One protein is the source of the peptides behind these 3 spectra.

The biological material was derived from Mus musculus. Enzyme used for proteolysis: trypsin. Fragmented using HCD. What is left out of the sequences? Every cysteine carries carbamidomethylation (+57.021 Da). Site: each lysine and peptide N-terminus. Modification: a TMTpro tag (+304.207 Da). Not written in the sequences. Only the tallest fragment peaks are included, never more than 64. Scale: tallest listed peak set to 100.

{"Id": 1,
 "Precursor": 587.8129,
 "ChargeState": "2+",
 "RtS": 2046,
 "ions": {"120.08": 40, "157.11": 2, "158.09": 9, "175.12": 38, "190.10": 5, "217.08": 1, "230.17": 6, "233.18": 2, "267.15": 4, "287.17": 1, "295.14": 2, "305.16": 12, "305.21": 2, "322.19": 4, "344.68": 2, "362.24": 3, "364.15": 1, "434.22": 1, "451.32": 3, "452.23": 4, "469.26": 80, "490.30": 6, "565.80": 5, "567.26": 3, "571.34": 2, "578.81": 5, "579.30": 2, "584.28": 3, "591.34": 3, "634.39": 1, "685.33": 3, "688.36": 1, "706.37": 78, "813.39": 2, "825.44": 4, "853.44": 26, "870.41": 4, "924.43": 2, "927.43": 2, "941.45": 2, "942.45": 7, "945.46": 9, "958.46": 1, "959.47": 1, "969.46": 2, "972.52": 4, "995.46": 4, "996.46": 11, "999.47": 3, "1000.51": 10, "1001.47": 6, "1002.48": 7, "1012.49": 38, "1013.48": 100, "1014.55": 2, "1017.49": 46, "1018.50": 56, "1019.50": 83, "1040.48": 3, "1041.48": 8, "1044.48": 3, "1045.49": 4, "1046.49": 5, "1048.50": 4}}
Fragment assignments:
| m/z | ion |
|---|---|
| 175.12 | y(1) |
| 322.19 | y(2) |
| 469.26 | y(3) |
| 584.28 | y(4) |
| 685.33 | y(5) |
| 813.39 | y(6) |
| 362.24 | b(1) |
| 490.30 | b(2) |
| 591.34 | b(3) |
| 706.37 | b(4) |
| 853.44 | b(5) |
| 1000.51 | b(6) |
| 157.11 | y(1)-H2O |
| 158.09 | y(1)-NH3 |
| 305.16 | y(2)-NH3 |
| 452.23 | y(3)-NH3 |
| 567.26 | y(4)-NH3 |
| 688.36 | b(4)-H2O |
| 825.44 | a(5) |
| 972.52 | a(6) |
| 578.81 | precursor-H2O²⁺ |
| 579.30 | precursor-NH3²⁺ |
| 217.08 | int. TD |
| 267.15 | int. FF-CO |
| 295.14 | int. FF |
| 364.15 | int. TDF |
| 120.08 | immonium F |
| 305.21 | cleaved tag |
Top candidate: GQTDFFR, 99%

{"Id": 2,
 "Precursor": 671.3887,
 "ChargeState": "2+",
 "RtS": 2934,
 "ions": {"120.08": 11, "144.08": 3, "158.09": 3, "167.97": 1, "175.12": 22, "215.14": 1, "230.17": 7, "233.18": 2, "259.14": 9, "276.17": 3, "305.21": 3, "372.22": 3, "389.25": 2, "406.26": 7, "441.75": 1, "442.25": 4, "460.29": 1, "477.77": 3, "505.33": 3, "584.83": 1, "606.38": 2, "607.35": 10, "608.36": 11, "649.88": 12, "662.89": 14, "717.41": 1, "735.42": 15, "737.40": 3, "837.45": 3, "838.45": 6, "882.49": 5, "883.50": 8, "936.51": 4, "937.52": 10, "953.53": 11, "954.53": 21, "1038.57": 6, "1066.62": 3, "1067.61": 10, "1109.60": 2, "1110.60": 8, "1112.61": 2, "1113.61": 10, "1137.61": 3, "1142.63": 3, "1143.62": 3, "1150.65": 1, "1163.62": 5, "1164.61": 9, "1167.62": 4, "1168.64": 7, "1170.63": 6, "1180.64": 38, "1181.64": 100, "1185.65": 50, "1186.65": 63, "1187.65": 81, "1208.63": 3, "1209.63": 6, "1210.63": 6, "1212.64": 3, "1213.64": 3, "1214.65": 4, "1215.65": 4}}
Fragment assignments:
| m/z | ion |
|---|---|
| 175.12 | y(1) |
| 276.17 | y(2) |
| 389.25 | y(3) |
| 460.29 | y(4) |
| 607.35 | y(5) |
| 837.45 | y(7) |
| 936.51 | y(8) |
| 406.26 | b(1) |
| 505.33 | b(2) |
| 606.38 | b(3) |
| 735.42 | b(4) |
| 882.49 | b(5) |
| 953.53 | b(6) |
| 1066.62 | b(7) |
| 158.09 | y(1)-NH3 |
| 259.14 | y(2)-NH3 |
| 372.22 | y(3)-NH3 |
| 717.41 | b(4)-H2O |
| 120.08 | immonium F |
| 305.21 | cleaved tag |
Top candidate: TVTEFAITR, 99%

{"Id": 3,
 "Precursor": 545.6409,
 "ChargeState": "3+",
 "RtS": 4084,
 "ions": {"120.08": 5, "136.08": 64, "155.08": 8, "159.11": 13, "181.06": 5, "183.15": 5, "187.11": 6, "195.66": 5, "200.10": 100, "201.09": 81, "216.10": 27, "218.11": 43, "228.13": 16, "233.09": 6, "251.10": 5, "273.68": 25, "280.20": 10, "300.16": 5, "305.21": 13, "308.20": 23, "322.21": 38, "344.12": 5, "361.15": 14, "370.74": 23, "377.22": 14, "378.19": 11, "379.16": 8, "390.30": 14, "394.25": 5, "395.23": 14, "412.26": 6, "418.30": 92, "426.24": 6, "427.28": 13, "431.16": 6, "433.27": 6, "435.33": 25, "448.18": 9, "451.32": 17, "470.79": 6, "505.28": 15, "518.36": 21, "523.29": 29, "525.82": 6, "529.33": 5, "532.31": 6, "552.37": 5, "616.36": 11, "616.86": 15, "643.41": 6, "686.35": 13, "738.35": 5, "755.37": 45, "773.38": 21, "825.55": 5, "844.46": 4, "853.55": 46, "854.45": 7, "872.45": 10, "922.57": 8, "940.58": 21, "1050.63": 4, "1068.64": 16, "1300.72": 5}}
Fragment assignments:
| m/z | ion |
|---|---|
| 218.11 | y(2) |
| 418.30 | b(1) |
| 643.41 | b(3) |
| 853.55 | b(5) |
| 940.58 | b(6) |
| 1068.64 | b(7) |
| 200.10 | y(2)-H2O |
| 201.09 | y(2)-NH3 |
| 300.16 | y(3)-NH3 |
| 529.33 | b(2)-NH3 |
| 922.57 | b(6)-H2O |
| 1050.63 | b(7)-H2O |
| 1300.72 | b(9)-H2O |
| 390.30 | a(1) |
| 518.36 | a(2) |
| 825.55 | a(5) |
| 308.20 | int. PPL |
| 361.15 | int. SQY-H2O |
| 379.16 | int. SQY |
| 395.23 | int. PPLS |
| 426.24 | int. PLSQ |
| 523.29 | int. PPLSQ |
| 686.35 | int. PPLSQY |
| 136.08 | immonium Y |
| 305.21 | cleaved tag |
Top candidate: LQPPLSQYSVQA, 99%

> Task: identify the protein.
Tenascin-R (Tnr, Q8BYI9).

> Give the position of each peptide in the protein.
LQPPLSQYSVQA (552-563), TVTEFAITR (914-922), GQTDFFR (1186-1192).

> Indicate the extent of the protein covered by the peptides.
They cover 28 of 1358 residues (2%).